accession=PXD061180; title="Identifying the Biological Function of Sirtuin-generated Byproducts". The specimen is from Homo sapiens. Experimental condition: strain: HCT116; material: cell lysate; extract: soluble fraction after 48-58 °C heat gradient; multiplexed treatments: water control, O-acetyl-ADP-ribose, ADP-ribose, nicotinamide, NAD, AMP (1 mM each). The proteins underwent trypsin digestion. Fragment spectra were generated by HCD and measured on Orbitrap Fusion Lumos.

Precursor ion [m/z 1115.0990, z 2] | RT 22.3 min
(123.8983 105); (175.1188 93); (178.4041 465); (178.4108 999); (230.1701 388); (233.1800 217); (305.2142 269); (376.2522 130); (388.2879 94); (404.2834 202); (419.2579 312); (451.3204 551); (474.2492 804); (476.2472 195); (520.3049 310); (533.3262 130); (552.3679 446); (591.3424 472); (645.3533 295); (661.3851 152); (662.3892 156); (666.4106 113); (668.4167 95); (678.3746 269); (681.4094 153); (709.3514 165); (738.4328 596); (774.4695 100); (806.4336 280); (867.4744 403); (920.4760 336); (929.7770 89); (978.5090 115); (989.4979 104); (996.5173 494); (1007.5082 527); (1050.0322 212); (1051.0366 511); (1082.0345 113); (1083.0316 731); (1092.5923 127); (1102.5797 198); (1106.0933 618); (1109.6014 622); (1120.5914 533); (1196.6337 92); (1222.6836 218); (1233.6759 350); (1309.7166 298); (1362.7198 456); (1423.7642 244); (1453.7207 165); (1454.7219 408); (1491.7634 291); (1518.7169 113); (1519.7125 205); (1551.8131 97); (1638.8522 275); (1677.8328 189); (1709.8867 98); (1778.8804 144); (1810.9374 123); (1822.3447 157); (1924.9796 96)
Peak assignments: y1 at 451.3204 | y2 at 552.3679 | y3 at 681.4094 | y4 at 738.4328 | y5 at 867.4744 | y6 at 996.5173 | y7 at 1109.6014 | y8 at 1222.6836 | y9 at 1309.7166 | y10 at 1423.7642 | y11 at 1551.8131 | y12 at 1638.8522 | y13 at 1709.8867 | y14 at 1810.9374 | b1 at 419.2579 | b2 at 520.3049 | b3 at 591.3424 | b4 at 678.3746 | b5 at 806.4336 | b6 at 920.4760 | b7 at 1007.5082 | b8 at 1120.5914 | b9 at 1233.6759 | b10 at 1362.7198 | b11 at 1491.7634 | b13 at 1677.8328 | b14 at 1778.8804 | y6-H2O at 978.5090 | b7-H2O at 989.4979 | b8-H2O at 1102.5797 | a8 at 1092.5923 | prec-H2O(2+) at 1106.0933 | tag ion at 305.2142
Leading candidate: [+304.2071]-NTASQNSILEEGETK[+304.2071] [99%]
Modified residues: a TMTpro tag on the N-terminus and a TMTpro tag on K15
Elemental formula: C81[13C]14H159N21[15N]4O35
Theoretical neutral mass: 2228.1782 Da
Precursor error: +2.4 ppm
Cleavages seen: 14 of 14
Species: Homo sapiens
Measured neutral mass: 2228.183 Da
Residues the ladder does not order: none